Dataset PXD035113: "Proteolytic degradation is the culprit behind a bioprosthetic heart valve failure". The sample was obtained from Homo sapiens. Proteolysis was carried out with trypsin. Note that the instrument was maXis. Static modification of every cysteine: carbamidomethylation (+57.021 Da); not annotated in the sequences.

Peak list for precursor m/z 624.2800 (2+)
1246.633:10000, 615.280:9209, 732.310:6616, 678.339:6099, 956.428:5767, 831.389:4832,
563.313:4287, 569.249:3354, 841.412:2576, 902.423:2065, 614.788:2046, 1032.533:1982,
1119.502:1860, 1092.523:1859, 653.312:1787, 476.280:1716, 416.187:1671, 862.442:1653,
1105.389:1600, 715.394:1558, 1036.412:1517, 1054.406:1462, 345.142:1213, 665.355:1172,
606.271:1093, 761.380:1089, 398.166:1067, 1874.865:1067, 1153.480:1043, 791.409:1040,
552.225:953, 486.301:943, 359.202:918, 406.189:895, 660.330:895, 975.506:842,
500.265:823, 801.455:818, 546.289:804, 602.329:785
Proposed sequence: QYDYDSSTIR
Chance of being right: 0.99
Theoretical neutral mass: 1246.5466 Da | Precursor mass error: -0.9 ppm | Backbone bonds with an ion: 5 of 9 | Organism: Homo sapiens | Precursor neutral mass: 1246.545 Da | Residues the ladder does not order: D3-Y4, S7-R10
Annotated peaks:
476.280: y4
563.313: y5
678.339: y6
956.428: y8
1119.502: y9
546.289: y5-NH3
660.330: y6-H2O